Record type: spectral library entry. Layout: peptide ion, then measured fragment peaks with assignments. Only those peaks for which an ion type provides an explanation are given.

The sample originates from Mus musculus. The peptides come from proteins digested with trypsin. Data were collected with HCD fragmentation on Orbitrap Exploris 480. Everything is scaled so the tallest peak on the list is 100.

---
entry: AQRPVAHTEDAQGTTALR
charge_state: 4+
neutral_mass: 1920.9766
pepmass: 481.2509
x: [175.119, 330.843, 359.240, 380.716, 431.233, 460.288, 544.272, 553.276, 580.273, 588.790, 600.342, 618.351, 623.357, 760.424]
int: [21, 12, 44, 21, 14, 56, 15, 100, 17, 40, 15, 42, 38, 17]
ion: ["y1+", "b9+++", "y3+", "b7++", "b8++", "y4+", "b10-H2O++", "b10++", "b11-NH3++", "b11++", "y6-H2O+", "y6+", "b6+", "b7+"]
Posterior probability: 99%

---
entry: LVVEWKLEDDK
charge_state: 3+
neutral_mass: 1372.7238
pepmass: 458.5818
x: [147.113, 159.093, 185.164, 213.160, 262.140, 522.758, 619.292, 747.392, 933.470]
int: [26, 53, 100, 25, 53, 27, 44, 30, 51]
ion: ["y1+", "imm W", "a2+", "b2+", "y2+", "y8-H2O++", "y5+", "y6+", "y7+"]
Posterior probability: 99%

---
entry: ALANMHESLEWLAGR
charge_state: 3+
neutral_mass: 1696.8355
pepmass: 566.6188
x: [157.134, 159.093, 175.120, 185.131, 303.179, 416.261, 599.307, 602.339, 731.387, 757.375, 931.505, 1060.551]
int: [100, 82, 36, 41, 90, 60, 37, 76, 39, 44, 50, 76]
ion: ["a2+", "imm W", "y1+", "b2+", "y3+", "y4+", "y10++", "y5+", "y6+", "y13++", "y8+", "y9+"]
Posterior probability: 99%